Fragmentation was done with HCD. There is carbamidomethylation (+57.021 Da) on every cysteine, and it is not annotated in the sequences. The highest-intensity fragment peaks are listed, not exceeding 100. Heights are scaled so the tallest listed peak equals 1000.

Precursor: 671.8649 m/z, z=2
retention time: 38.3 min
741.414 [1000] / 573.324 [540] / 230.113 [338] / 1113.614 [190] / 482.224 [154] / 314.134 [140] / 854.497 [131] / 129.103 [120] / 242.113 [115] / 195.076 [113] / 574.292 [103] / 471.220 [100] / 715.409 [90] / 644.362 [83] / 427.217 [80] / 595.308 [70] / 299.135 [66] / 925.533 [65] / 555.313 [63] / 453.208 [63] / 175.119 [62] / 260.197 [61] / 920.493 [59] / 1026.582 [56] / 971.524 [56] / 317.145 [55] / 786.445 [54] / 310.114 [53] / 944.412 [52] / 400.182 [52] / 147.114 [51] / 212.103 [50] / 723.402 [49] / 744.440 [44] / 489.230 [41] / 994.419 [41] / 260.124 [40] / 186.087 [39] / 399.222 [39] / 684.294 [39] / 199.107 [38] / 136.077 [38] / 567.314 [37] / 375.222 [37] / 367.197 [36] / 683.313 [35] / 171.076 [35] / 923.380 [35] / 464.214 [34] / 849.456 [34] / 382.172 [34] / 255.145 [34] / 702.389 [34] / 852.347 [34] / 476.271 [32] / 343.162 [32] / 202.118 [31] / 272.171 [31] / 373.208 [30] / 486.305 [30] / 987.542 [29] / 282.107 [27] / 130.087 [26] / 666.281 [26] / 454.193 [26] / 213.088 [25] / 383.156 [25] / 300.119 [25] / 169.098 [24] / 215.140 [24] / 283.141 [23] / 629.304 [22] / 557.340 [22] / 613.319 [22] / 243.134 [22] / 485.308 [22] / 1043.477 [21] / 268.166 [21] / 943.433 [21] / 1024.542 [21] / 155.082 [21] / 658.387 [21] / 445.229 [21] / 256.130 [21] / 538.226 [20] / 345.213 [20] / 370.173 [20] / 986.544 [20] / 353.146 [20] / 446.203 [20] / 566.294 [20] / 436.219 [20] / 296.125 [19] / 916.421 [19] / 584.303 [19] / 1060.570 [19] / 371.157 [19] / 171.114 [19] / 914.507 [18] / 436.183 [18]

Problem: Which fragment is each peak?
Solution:
y1	147.114
y2	260.197
y3	375.222
y4	476.271
y5	573.324
y6	644.362
y7	741.414
y8	854.497
y9	925.533
y10	1026.582
y11	1113.614
b2	230.113
b3	317.145
b5	489.230
y1-H2O	129.103
y1-NH3	130.087
y5-H2O	555.313
y7-H2O	723.402
b2-H2O	212.103
b2-NH3	213.088
b3-H2O	299.135
b3-NH3	300.119
b4-H2O	400.182
b5-H2O	471.220
b6-H2O	584.303
a2	202.118
PA internal	169.098
PT-CO internal	171.114
PT internal	199.107
STA-H2O internal	242.113
STA internal	260.124
PTD-H2O internal	296.125
PTD internal	314.134
PAPT internal	367.197
STAI internal	373.208
PTDL internal	427.217
PAPTD internal	482.224
PAPTDL internal	595.308

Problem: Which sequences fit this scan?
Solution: TQSTAIPAPTDLK (99%)

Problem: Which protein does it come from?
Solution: Fibronectin (FN1, P02751), residues 1808 to 1820.

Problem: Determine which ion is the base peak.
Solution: That peak, m/z 741.414, is y7: the last 7 residues (PAPTDLK), charge 1+.